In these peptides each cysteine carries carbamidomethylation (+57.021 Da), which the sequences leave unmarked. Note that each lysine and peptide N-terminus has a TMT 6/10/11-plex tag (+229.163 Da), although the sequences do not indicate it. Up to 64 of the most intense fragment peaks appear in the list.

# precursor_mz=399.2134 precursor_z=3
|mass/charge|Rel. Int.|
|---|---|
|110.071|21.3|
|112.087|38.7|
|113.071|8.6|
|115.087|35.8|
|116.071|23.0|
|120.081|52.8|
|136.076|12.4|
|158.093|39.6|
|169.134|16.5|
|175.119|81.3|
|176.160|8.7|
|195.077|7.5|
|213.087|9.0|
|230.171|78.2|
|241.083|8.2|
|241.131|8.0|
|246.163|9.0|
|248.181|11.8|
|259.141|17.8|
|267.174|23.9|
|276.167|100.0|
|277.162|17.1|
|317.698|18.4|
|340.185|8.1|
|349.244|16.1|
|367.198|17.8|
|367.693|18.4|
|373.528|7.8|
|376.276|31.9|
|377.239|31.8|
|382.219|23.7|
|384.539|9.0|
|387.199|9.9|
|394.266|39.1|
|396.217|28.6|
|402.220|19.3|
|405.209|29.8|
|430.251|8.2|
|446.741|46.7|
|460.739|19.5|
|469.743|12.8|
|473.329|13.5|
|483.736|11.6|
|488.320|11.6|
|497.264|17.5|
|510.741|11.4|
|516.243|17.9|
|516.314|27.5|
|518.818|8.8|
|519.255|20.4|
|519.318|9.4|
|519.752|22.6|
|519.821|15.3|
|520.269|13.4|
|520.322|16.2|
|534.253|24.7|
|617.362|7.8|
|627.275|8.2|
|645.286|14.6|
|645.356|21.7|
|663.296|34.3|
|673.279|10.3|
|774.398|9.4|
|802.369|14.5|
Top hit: FREEETR
Posterior probability: 0.99
Modifications: only the fixed ones | Chemical formula: C48[13C]4H83N14[15N]O17 | Calculated mass: 1194.6196 Da | Mass error: -1.0 ppm | Bonds covered: 6 of 6 | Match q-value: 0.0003 | Species: Saccharomyces cerevisiae | Observed mass: 1194.618 Da | Order taken from the database: none
Assigned peaks: 175.119: y1+, 276.167: y2+, 405.209: y3+, 534.253: y4+, 663.296: y5+, 377.239: b1+, 267.174: b2++, 396.217: b4++, 460.739: b5++, 158.093: y1-NH3+, 259.141: y2-NH3+, 387.199: y3-H2O+, 516.243: y4-H2O+, 645.286: y5-H2O+, 802.369: y6-NH3+, 516.314: b2-NH3+, 645.356: b3-NH3+, 774.398: b4-NH3+, 349.244: a1+, 112.087: immonium R-NH3, 120.081: immonium F, 230.171: tag ion

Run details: Organism: Saccharomyces cerevisiae. Conditions of this sample: strain: BY4743 (diploid); material: isolated nuclei. Digestion: trypsin. The mass spectrometer used for acquisition was Q Exactive.